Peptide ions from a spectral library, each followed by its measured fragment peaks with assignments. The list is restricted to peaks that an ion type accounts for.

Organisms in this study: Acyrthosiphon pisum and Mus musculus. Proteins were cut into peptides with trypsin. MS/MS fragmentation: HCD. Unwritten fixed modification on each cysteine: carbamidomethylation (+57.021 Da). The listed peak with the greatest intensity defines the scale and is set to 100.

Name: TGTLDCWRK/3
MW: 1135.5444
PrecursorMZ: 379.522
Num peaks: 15
129.102 51 y1-18
130.086 17 y1-17
131.082 36 a2
133.043 21 C(cam) immonium
147.113 21 y1
159.076 22 b2
325.166 12 y4^2+
382.679 13 y5^2+
439.222 13 y6^2+
489.294 14 y3
509.250 10 y8-18^2+
649.324 53 y4
747.323 9 y5-17
764.350 100 y5
877.435 28 y6
Match confidence: high